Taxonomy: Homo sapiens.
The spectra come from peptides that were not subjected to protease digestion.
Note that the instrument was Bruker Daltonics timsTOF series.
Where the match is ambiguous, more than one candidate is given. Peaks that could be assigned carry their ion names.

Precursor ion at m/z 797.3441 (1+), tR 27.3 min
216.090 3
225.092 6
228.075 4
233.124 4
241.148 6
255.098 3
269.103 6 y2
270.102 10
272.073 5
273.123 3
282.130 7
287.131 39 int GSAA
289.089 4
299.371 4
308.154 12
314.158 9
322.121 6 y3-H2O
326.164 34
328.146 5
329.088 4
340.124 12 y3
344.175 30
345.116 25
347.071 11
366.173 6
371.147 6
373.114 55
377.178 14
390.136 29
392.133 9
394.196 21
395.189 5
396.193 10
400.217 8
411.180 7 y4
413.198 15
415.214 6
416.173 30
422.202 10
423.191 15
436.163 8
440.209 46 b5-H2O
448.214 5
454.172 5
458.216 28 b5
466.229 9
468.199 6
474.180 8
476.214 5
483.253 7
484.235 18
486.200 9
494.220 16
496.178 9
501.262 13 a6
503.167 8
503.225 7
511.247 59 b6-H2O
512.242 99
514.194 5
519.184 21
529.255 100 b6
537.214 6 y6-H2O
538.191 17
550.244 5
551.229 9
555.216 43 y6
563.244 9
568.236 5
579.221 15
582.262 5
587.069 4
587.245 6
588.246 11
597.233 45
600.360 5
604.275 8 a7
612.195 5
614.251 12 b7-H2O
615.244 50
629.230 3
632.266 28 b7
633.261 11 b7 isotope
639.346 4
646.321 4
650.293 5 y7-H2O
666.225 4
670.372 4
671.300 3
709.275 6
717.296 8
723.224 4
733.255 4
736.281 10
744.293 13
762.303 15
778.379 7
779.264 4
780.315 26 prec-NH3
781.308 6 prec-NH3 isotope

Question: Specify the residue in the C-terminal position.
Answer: Residue: phenylalanine (F).

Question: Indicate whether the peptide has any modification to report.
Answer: Modifications to report: none.

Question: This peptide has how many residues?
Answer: 8 residues.

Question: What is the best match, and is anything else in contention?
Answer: EIGSAACF (99%)

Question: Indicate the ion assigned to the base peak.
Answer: m/z 529.255 represents b6, namely the first 6 residues (EIGSAA), charge 1+.

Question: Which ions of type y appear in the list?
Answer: y2, y3, y4 and y6.

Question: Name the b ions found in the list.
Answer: b5, b6 and b7.

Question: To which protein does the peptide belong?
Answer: Olfactory receptor 51B5 (OR51B5, Q9H339), residues 89 to 96.